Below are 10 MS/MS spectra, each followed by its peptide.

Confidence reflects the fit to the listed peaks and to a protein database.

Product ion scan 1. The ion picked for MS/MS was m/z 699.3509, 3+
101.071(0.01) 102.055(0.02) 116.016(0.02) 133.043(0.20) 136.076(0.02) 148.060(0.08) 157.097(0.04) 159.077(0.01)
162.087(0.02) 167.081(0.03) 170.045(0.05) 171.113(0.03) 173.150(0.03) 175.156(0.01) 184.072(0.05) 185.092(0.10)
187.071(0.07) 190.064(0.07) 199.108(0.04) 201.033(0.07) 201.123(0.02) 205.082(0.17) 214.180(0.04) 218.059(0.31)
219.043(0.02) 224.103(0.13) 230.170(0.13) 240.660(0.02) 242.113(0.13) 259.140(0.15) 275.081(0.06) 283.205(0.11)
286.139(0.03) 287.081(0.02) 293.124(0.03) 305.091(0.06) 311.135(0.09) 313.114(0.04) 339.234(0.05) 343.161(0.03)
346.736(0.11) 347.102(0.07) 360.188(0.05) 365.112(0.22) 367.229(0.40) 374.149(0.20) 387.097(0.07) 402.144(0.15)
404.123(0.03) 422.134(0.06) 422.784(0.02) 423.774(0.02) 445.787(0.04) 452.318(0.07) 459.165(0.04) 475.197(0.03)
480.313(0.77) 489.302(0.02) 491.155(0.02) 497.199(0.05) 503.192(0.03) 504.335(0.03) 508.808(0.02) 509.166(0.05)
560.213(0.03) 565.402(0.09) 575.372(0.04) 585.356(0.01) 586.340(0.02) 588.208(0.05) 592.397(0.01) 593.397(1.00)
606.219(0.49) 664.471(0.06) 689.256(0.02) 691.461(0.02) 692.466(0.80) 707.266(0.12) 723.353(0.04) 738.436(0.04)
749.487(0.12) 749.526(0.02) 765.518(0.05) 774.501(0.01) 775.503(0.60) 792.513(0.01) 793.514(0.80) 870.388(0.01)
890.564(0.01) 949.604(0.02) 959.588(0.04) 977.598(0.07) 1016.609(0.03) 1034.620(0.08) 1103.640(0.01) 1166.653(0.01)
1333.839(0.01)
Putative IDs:
1. [TMT6plex]-ADYSGM[Oxidation]SSGSGLYAQK[TMT6plex] | 90%
Calculated monoisotopic mass: 2095.0298 Da
Explained intensity: 3%
Bonds covered: 5 of 15
Neutral mass: 2095.031 Da
Labelled peaks: 101.07 [imm(Q)] | 136.08 [imm(Y)] | 230.17 [cleaved tag] | 504.34 [y2+] | 575.37 [y3+] | 723.35 [b5+] | 738.44 [y4+] | 870.39 [b6+]

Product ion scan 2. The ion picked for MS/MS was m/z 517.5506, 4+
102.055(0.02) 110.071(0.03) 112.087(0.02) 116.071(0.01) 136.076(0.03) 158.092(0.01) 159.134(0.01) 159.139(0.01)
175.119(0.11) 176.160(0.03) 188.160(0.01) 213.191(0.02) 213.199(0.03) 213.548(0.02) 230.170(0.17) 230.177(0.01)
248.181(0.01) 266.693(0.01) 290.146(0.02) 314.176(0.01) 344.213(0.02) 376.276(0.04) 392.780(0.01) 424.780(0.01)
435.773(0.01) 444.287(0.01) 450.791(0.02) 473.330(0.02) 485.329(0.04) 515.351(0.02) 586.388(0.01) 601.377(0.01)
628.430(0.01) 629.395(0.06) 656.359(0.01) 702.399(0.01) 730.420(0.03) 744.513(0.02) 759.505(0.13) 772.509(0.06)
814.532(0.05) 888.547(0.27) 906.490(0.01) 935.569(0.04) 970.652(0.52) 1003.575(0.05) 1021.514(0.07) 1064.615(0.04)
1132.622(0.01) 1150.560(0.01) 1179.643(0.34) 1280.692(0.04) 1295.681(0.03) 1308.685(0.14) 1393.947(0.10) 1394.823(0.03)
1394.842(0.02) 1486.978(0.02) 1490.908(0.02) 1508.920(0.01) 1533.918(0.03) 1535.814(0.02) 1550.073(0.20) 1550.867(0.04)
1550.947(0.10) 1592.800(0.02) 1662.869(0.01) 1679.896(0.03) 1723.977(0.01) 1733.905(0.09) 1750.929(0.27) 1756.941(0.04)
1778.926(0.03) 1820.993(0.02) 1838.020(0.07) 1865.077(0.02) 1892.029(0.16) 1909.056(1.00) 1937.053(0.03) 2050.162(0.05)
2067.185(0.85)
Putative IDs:
1. [TMT6plex]-ALRM[Oxidation]EFVSEVQRK[TMT6plex] | 90%
Calculated monoisotopic mass: 2066.1712 Da
Explained intensity: 34%
Bonds covered: 4 of 12
Neutral mass: 2066.173 Da
Labelled peaks: 102.06 [imm(E)] | 112.09 [imm(R-NH3)] | 230.17 [cleaved tag] | 266.69 [y2++] | 376.28 [y1+] | 435.77 [y5-H2O++] | 515.35 [y2-NH3+] | 759.51 [y4+] | 888.55 [y5+] | 1179.64 [b8+] | 1280.69 [a9+] | 1308.69 [b9+] | 1535.81 [b11+] | 2067.19 [p+]

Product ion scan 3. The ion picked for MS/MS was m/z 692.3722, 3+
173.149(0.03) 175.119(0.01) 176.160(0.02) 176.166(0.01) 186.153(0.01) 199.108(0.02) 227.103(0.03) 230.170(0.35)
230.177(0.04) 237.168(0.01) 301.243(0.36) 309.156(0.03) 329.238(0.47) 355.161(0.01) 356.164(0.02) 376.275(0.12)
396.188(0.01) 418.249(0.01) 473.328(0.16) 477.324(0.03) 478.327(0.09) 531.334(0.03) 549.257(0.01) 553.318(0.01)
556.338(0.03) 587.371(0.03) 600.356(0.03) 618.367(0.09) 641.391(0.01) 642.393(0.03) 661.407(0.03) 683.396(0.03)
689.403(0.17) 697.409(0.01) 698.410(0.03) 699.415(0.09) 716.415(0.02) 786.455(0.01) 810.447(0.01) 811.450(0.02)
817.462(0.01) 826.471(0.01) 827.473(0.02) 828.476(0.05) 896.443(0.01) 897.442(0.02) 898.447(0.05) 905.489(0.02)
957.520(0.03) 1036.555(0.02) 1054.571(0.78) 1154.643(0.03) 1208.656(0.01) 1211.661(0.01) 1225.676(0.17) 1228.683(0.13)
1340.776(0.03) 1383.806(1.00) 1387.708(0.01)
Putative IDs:
1. [TMT6plex]-TSLSAPPNSSSTENPK[TMT6plex] | 90%
Calculated monoisotopic mass: 2074.0948 Da
Explained intensity: 22%
Bonds covered: 10 of 15
Neutral mass: 2074.095 Da
Labelled peaks: 230.17 [cleaved tag] | 237.17 [y2++] | 376.28 [y1+] | 418.25 [b2+] | 473.33 [y2+] | 531.33 [b3+] | 587.37 [y3+] | 600.36 [b4-H2O+] | 618.37 [b4+] | 661.41 [a5+] | 689.40 [b5+] | 698.41 [y4-H2O+] | 716.42 [y4+] | 786.46 [b6+] | 817.46 [y5+]

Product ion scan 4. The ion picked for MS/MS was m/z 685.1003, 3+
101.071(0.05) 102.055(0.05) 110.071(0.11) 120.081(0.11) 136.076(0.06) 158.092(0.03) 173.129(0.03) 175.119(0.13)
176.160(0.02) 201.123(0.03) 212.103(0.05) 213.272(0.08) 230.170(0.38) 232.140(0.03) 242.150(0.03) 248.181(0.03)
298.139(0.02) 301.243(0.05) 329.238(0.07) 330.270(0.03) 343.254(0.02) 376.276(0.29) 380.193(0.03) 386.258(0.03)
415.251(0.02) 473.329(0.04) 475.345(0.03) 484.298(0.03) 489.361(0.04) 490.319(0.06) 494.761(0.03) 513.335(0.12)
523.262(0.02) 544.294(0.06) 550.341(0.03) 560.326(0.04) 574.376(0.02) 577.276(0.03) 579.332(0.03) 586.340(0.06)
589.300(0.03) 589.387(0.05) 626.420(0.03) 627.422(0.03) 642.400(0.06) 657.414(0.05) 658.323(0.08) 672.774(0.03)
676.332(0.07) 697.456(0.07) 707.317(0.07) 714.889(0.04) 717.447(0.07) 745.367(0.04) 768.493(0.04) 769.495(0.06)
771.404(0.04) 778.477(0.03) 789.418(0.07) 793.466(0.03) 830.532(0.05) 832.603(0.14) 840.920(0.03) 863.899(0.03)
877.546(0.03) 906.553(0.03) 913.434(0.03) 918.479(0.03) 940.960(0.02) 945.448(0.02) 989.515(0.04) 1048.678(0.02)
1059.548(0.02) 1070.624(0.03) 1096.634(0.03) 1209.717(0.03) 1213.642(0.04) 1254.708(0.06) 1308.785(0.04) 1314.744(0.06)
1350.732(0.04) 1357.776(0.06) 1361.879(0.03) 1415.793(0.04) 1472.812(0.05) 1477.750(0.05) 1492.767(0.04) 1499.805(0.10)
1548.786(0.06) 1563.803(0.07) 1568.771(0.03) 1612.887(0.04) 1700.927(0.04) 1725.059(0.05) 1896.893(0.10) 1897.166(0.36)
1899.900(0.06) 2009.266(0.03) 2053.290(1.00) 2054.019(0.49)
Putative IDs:
1. [TMT6plex]-VSYLTLVTDK[TMT6plex]VK[TMT6plex] | 90%
Calculated monoisotopic mass: 2052.2803 Da
Explained intensity: 32%
Bonds covered: 9 of 11
Neutral mass: 2052.279 Da
Labelled peaks: 136.08 [imm(Y)] | 230.17 [cleaved tag] | 301.24 [a1+] | 329.24 [b1+] | 376.28 [y1+] | 475.35 [y2+] | 574.38 [y6++] | 579.33 [b3+] | 793.47 [b5+] | 832.60 [y3+] | 906.55 [b6+] | 1048.68 [y5+] | 1361.88 [y8+] | 1725.06 [y11+] | 2053.29 [p+]

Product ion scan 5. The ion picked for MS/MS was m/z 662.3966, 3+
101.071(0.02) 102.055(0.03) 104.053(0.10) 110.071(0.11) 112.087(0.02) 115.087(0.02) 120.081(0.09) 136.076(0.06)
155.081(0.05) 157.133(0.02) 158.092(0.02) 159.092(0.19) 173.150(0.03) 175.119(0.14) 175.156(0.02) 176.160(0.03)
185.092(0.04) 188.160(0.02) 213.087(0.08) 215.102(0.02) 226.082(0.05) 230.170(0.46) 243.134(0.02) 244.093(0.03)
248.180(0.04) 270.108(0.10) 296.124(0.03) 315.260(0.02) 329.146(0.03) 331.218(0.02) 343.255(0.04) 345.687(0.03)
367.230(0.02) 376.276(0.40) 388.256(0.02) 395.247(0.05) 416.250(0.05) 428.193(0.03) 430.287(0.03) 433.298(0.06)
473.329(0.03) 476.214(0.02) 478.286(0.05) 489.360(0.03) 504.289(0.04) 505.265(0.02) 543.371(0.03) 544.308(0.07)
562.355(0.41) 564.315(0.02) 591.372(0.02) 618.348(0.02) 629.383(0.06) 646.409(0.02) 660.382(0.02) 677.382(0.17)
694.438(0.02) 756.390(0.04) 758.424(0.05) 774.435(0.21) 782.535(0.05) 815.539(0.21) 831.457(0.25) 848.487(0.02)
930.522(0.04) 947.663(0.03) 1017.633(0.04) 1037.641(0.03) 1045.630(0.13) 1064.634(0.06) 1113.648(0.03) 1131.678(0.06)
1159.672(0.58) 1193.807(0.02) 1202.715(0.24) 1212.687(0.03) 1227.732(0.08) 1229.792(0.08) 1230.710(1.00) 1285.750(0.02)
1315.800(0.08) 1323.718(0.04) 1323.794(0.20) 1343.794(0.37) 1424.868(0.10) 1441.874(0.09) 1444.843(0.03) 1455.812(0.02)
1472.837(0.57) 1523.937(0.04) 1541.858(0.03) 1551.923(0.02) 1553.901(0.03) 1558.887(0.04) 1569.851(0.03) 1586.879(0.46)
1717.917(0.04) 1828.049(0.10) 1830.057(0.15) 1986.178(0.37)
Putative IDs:
1. [TMT6plex]-WQPDK[TMT6plex]LVVVWTR | 90%
Calculated monoisotopic mass: 1984.1664 Da
Explained intensity: 14%
Bonds covered: 8 of 11
Neutral mass: 1984.168 Da
Labelled peaks: 101.07 [imm(Q)] | 112.09 [imm(R-NH3)] | 158.09 [y1-NH3+] | 159.09 [imm(W)] | 175.12 [y1+] | 230.17 [cleaved tag] | 388.26 [a1+] | 416.25 [b1+] | 544.31 [b2+] | 660.38 [y5+] | 756.39 [b4+] | 1113.65 [b5+] | 1229.79 [y8+] | 1424.87 [b8+] | 1441.87 [y10+] | 1523.94 [b9+] | 1551.92 [y11-H2O+]

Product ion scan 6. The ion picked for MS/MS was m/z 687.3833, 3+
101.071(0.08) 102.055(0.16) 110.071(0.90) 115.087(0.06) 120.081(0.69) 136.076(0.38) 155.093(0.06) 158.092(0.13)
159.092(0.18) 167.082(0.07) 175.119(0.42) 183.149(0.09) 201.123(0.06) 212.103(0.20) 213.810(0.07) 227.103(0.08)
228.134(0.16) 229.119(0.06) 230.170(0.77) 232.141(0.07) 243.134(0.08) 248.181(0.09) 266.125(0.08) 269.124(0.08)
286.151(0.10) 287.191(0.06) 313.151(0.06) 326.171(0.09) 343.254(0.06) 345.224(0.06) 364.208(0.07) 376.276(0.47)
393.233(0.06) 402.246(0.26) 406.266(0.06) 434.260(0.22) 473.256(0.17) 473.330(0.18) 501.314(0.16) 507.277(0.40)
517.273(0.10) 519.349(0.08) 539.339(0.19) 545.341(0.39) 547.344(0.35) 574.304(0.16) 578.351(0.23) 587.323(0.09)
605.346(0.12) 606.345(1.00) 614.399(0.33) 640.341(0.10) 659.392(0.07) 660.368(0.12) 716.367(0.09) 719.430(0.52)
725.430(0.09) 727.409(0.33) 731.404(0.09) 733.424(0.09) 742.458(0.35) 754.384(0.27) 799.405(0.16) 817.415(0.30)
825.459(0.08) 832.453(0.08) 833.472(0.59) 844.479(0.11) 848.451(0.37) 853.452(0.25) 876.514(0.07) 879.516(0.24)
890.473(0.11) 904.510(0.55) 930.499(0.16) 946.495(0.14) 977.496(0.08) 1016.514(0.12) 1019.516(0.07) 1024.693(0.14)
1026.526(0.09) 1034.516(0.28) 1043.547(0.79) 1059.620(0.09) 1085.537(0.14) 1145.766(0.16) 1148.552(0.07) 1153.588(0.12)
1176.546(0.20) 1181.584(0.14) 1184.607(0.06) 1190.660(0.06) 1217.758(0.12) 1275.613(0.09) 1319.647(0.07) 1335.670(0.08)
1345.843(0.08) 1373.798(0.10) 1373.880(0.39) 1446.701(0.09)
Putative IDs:
1. [TMT6plex]-YNVINALPNTADSLIGR | 99%
Calculated monoisotopic mass: 2059.1265 Da
Explained intensity: 36%
Bonds covered: 15 of 16
Neutral mass: 2059.128 Da
Labelled peaks: 136.08 [imm(Y)] | 158.09 [y1-NH3+] | 175.12 [y1+] | 230.17 [cleaved tag] | 232.14 [y2+] | 313.15 [internal PNT] | 345.22 [y3+] | 393.23 [b1+] | 507.28 [b2+] | 545.34 [y5+] | 578.35 [a3+] | 606.35 [b3+] | 660.37 [y6+] | 719.43 [b4+] | 731.40 [y7+] | 825.46 [y16-H2O++] | 832.45 [y8+] | 833.47 [b5+] | 876.51 [a6+] | 904.51 [b6+] | 946.50 [y9+] | 1026.53 [y10-NH3+] | 1043.55 [y10+]

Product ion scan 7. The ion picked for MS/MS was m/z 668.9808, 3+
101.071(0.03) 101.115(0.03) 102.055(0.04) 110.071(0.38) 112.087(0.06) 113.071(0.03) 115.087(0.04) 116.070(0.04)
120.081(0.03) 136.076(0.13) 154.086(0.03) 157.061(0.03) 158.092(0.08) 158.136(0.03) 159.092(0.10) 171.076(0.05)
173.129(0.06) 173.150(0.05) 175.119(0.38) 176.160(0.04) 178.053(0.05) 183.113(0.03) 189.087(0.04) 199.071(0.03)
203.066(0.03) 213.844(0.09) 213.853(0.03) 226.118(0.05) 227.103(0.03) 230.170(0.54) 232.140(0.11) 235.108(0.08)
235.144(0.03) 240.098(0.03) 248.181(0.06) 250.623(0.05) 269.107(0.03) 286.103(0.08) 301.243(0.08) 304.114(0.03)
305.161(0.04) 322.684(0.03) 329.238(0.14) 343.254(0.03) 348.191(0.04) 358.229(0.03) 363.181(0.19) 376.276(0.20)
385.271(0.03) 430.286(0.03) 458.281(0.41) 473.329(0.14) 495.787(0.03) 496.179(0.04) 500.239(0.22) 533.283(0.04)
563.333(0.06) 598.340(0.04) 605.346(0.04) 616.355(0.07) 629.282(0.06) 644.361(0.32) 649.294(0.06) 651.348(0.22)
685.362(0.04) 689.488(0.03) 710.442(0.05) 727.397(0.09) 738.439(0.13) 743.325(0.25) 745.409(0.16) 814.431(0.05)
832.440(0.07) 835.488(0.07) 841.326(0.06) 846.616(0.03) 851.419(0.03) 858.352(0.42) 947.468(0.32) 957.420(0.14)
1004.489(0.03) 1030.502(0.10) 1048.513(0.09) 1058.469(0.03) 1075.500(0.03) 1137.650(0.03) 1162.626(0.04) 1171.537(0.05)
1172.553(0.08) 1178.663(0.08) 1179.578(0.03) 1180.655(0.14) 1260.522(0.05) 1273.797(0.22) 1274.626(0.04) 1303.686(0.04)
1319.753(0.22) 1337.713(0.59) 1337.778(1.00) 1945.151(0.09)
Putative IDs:
1. [TMT6plex]-VEWTSDTVDNEHMGR | 99%
Calculated monoisotopic mass: 2003.9210 Da
Explained intensity: 50%
Bonds covered: 14 of 14
Neutral mass: 2003.921 Da
Labelled peaks: 102.06 [imm(E)] | 110.07 [imm(H)] | 112.09 [imm(R-NH3)] | 158.09 [y1-NH3+] | 159.09 [imm(W)] | 171.08 [internal TS-H2O] | 175.12 [y1+] | 189.09 [internal TS] | 203.07 [internal SD] | 230.17 [cleaved tag] | 232.14 [y2+] | 250.62 [y4++] | 269.11 [internal HM] | 286.10 [internal TSD-H2O] | 301.24 [a1+] | 304.11 [internal TSD] | 329.24 [b1+] | 363.18 [y3+] | 430.29 [a2+] | 458.28 [b2+] | 496.18 [internal DNEH] | 500.24 [y4+] | 629.28 [y5+] | 644.36 [b3+] | 727.40 [b4-H2O+] | 743.33 [y6+] | 745.41 [b4+] | 814.43 [b5-H2O+] | 832.44 [b5+] | 841.33 [y7-NH3+] | 858.35 [y7+] | 947.47 [b6+] | 957.42 [y8+] | 1030.50 [b7-H2O+] | 1048.51 [b7+] | 1058.47 [y9+] | 1260.52 [y11+]

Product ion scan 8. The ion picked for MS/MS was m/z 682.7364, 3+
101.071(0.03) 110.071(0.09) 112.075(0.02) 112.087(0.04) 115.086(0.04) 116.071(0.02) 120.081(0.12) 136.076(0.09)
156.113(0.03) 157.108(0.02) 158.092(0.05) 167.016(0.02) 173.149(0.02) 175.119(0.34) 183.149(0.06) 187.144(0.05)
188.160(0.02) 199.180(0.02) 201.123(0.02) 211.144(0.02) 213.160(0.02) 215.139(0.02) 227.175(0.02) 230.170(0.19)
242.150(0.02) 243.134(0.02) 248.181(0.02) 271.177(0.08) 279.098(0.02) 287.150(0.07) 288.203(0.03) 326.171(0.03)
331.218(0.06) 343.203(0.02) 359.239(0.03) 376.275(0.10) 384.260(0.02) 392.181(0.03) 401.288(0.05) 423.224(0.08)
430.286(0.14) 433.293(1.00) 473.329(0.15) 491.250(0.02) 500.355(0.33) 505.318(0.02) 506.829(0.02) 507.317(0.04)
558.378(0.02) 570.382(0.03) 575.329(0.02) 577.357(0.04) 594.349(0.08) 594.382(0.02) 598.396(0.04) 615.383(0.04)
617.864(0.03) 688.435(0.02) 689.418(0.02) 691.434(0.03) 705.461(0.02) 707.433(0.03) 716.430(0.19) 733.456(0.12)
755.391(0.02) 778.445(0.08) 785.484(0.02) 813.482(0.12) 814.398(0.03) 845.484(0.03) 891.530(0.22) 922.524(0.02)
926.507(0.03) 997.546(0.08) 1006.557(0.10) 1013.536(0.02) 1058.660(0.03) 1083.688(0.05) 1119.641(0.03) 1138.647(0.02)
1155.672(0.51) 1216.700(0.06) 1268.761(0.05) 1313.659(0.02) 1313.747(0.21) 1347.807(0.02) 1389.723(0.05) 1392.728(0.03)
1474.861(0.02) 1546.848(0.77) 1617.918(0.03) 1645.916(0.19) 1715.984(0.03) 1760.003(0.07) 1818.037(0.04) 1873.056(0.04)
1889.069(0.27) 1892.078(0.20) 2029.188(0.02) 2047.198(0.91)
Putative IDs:
1. [TMT6plex]-TVFRPPLDIYDVLIR | 99%
Calculated monoisotopic mass: 2045.1876 Da
Explained intensity: 53%
Bonds covered: 14 of 14
Neutral mass: 2045.187 Da
Labelled peaks: 112.09 [imm(R-NH3)] | 120.08 [imm(F)] | 136.08 [imm(Y)] | 157.11 [y1-H2O+] | 158.09 [y1-NH3+] | 175.12 [y1+] | 183.15 [internal PL-CO] | 199.18 [internal LI-CO] | 211.14 [internal PL] | 213.16 [internal VL] | 227.18 [internal LI] | 230.17 [cleaved tag] | 271.18 [y2-NH3+] | 279.10 [internal YD] | 288.20 [y2+] | 326.17 [internal PLD] | 331.22 [b1+] | 384.26 [y3-NH3+] | 392.18 [internal DIY] | 401.29 [y3+] | 423.22 [internal PPLD] | 430.29 [b2+] | 491.25 [internal IYDV] | 500.36 [y4+] | 577.36 [b3+] | 615.38 [y5+] | 705.46 [a4+] | 716.43 [b4-NH3+] | 733.46 [b4+] | 778.45 [y6+] | 813.48 [b5-NH3+] | 891.53 [y7+] | 1006.56 [y8+] | 1119.64 [y9+] | 1138.65 [b8-NH3+] | 1155.67 [b8+] | 1216.70 [y10+] | 1268.76 [b9+] | 1313.75 [y11+] | 1546.85 [b11+] | 1617.92 [a12+] | 1645.92 [b12+] | 1715.98 [y14+]

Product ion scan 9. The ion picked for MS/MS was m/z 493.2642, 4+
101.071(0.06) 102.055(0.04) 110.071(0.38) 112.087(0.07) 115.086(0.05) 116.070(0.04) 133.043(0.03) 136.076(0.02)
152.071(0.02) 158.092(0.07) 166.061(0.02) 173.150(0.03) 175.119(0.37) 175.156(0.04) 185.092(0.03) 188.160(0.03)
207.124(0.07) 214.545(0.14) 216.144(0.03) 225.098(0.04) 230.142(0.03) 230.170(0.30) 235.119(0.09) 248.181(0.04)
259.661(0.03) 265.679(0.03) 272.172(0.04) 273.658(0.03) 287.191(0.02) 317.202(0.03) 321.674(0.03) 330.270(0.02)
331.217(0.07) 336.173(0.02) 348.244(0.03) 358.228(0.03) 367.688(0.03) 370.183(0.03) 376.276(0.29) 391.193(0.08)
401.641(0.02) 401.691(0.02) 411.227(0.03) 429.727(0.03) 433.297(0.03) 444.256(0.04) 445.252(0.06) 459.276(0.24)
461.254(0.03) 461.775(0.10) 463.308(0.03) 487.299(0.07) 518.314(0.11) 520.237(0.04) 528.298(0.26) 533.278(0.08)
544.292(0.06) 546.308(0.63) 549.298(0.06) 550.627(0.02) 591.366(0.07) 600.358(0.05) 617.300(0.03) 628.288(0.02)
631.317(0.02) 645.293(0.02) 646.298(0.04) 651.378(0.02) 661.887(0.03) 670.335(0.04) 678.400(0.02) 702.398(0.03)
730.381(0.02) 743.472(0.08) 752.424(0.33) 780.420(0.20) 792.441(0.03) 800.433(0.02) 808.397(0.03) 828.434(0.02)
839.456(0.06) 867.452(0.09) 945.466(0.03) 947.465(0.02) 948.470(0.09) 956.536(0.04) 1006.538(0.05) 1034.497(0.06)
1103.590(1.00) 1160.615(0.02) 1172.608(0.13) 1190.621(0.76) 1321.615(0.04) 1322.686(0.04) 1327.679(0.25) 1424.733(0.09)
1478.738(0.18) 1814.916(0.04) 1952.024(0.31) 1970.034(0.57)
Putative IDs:
1. [TMT6plex]-TQSPHSPK[TMT6plex]EESER | 99%
Calculated monoisotopic mass: 1969.0271 Da
Explained intensity: 66%
Bonds covered: 10 of 12
Neutral mass: 1969.028 Da
Labelled peaks: 101.07 [imm(Q)] | 102.06 [imm(E)] | 110.07 [imm(H)] | 112.09 [imm(R-NH3)] | 158.09 [y1-NH3+] | 175.12 [y1+] | 185.09 [internal SP] | 207.12 [internal PH-CO] | 225.10 [internal HS] | 230.17 [cleaved tag] | 235.12 [internal PH] | 331.22 [b1+] | 391.19 [y3+] | 459.28 [b2+] | 518.31 [a3+] | 520.24 [y4+] | 528.30 [b3-H2O+] | 546.31 [b3+] | 752.42 [a5+] | 780.42 [b5+] | 800.43 [internal PK[TMT6plex]EES] | 839.46 [a6+] | 867.45 [b6+] | 1006.54 [y6+] | 1103.59 [y7+] | 1172.61 [y8-H2O+] | 1190.62 [y8+] | 1327.68 [y9+] | 1424.73 [y10+] | 1970.03 [p+]

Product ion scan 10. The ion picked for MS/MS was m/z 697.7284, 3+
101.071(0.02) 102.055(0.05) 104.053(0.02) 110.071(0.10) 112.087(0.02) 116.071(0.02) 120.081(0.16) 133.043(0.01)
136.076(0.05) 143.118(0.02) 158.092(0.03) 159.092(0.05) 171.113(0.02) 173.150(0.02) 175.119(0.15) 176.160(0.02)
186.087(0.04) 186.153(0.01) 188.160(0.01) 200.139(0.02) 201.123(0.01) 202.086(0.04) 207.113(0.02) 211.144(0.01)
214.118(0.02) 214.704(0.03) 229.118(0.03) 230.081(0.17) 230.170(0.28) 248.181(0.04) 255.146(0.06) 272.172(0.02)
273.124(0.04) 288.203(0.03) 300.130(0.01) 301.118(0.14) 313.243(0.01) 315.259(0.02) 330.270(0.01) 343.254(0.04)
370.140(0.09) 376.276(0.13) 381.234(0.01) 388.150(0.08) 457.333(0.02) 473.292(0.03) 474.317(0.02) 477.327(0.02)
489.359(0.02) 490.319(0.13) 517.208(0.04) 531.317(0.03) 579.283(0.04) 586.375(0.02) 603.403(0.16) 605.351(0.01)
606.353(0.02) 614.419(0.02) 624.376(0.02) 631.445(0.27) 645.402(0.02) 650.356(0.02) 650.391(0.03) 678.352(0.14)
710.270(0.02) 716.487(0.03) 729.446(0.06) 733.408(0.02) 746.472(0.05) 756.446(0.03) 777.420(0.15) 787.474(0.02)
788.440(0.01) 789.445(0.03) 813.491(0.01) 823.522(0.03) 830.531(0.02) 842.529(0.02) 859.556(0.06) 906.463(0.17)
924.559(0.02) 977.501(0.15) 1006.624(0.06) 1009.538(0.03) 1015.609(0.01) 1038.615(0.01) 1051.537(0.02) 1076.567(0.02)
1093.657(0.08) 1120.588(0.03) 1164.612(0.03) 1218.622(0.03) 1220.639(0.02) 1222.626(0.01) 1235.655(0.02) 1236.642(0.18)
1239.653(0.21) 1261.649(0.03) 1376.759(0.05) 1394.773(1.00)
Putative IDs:
1. [TMT6plex]-MMSVVEAVNANIINK[TMT6plex] | 99%
Calculated monoisotopic mass: 2090.1634 Da
Explained intensity: 27%
Bonds covered: 11 of 14
Neutral mass: 2090.163 Da
Labelled peaks: 102.06 [imm(E)] | 104.05 [imm(M)] | 230.17 [cleaved tag] | 300.13 [internal NAN] | 376.28 [y1+] | 473.29 [y2-NH3+] | 490.32 [y2+] | 579.28 [b3+] | 586.38 [y3-NH3+] | 603.40 [y3+] | 650.36 [a4+] | 678.35 [b4+] | 716.49 [y4+] | 777.42 [b5+] | 830.53 [y5+] | 906.46 [b6+] | 977.50 [b7+] | 1015.61 [y7+] | 1076.57 [b8+] | 1261.65 [b10+]

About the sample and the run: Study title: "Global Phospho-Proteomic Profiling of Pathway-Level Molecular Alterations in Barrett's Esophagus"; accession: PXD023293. In terms of species, the sample is from Homo sapiens. Digestion: trypsin. For these measurements the instrument was Q Exactive HF-X. These are deconvoluted peaks, so an ion of higher charge, the precursor included, can appear at its 1+ m/z.